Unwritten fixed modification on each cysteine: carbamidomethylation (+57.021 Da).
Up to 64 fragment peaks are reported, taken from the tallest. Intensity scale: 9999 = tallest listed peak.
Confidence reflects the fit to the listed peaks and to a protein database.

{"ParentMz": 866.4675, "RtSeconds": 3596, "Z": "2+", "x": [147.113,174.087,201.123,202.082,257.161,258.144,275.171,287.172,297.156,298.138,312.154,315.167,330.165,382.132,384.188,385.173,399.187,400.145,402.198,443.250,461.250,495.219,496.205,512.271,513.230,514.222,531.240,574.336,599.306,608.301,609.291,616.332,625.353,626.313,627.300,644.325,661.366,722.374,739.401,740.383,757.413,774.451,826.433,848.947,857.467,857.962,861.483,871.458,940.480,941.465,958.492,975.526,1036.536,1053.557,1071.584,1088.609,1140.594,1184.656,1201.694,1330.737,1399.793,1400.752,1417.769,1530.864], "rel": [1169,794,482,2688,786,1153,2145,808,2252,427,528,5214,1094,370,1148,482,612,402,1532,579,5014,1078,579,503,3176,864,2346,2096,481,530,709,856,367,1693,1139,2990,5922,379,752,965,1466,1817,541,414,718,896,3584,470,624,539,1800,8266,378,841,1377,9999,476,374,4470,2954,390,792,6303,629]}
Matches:
* NSLSEILNSISLWQK (prob. 99%)
Molecular formula: C77H126N20O25
Matched intensity: 90%
Bonds covered: 13 of 14
What each peak is: 147.113 = y1 | 174.087 = a2 | 201.123 = internal-SL | 202.082 = b2 | 257.161 = y2-H2O | 258.144 = y2-NH3 | 275.171 = y2 | 287.172 = a3 | 297.156 = b3-H2O | 298.138 = b3-NH3 | 312.154 = internal-LSE-H2O | 315.167 = b3 | 330.165 = internal-LSE | 384.188 = b4-H2O | 385.173 = b4-NH3 | 402.198 = b4 | 443.250 = internal-LSEI | 461.250 = y3 | 513.230 = b5-H2O | 531.240 = b5 | 574.336 = y4 | 616.332 = a6 | 626.313 = b6-H2O | 627.300 = b6-NH3 | 644.325 = b6 | 661.366 = y5 | 739.401 = b7-H2O | 740.383 = b7-NH3 | 757.413 = b7 | 774.451 = y6 | 857.467 = precursor-H2O++ | 857.962 = precursor-NH3++ | 861.483 = y7 | 871.458 = b8 | 940.480 = b9-H2O | 941.465 = b9-NH3 | 958.492 = b9 | 975.526 = y8 | 1053.557 = b10-H2O | 1088.609 = y9 | 1140.594 = b11-H2O | 1201.694 = y10 | 1330.737 = y11 | 1400.752 = y12-NH3 | 1417.769 = y12 | 1530.864 = y13

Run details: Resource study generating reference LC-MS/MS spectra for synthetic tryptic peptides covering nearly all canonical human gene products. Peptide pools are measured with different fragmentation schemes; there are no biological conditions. Sample conditions: run type: standard. The method of fragmentation was HCD. Material: synthetic peptides.